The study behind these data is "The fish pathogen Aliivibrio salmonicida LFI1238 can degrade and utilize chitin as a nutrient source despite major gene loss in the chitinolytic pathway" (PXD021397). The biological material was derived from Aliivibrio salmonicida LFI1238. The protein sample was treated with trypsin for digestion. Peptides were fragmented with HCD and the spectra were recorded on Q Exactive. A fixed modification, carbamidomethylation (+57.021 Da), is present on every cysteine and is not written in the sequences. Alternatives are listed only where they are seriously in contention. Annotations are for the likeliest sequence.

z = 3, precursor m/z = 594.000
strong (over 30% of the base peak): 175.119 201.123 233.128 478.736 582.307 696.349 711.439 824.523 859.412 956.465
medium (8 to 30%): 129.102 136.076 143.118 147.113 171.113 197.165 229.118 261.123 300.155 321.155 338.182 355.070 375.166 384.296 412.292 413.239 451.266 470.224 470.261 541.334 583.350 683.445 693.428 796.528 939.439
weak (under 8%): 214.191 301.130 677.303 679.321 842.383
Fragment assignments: y1 +R 175.119, y2 +Y 338.182, y3 +L 451.266, y4 +M 582.307, y5 +N 696.349, y6 +Y 859.412, y7 +P 956.465, y7 2+ 478.736, b4 412.292, b5 +E 541.334, b7 +LG 711.439, b8 +L 824.523, y2-NH3 321.155, y5-NH3 679.321, y6-NH3 842.383, y7-NH3 939.439, y7-NH3 2+ 470.224, b7-H2O 693.428, a2 214.191, a4 384.296, a7 683.445, a8 796.528, internal IG-CO 143.118, internal IG 171.113, internal PY-CO 233.128, internal PY 261.123, internal GLE 300.155, internal PYN 375.166, internal IGLE 413.239, imm Y 136.076
Best candidate: KIGLELGLPYNMLYR, very strong
Elemental formula: C83H134N20O21S
Monoisotopic mass: 1778.9753 Da
Share of listed intensity explained: 86%
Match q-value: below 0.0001
Source protein: GMP synthase [glutamine-hydrolyzing] (guaA, B6EGZ6)
Observed mass: 1778.978 Da
Order taken from the database: K1-L4, L6-G7